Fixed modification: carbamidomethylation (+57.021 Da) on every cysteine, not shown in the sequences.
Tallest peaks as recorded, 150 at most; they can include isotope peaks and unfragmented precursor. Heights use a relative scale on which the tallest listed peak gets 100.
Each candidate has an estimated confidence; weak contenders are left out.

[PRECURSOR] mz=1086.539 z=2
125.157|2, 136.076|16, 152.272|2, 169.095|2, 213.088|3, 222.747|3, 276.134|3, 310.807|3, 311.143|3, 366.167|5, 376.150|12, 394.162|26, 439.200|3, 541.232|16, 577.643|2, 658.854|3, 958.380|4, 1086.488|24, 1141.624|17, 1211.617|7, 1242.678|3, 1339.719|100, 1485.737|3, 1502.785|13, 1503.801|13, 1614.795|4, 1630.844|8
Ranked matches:
1. [Gln->pyro-Glu]-QYTFFPYGEGPRICIGKR (confidence 60%)
Measured neutral mass: 2171.063 Da
Fragment ions: y11 1242.678; y13 1502.785; b3 376.150; y13-NH3 1485.737; imm. Y 136.076; y13 iso1 1503.801

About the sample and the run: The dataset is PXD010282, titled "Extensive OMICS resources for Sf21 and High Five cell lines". Species listed for the study: Spodoptera frugiperda and Trichoplusia ni. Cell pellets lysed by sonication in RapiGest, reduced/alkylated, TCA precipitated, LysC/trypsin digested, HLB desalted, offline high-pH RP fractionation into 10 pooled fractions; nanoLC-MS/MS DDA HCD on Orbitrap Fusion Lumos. Experimental condition: strain: High Five; material: cells; extract: tryptic peptides, high pH reversed-phase prefractionated; method: MaxQuant Andromeda peak list, HCD FTMS. Cleaved with trypsin. The software merged each recognised isotope cluster into one peak at charge 1.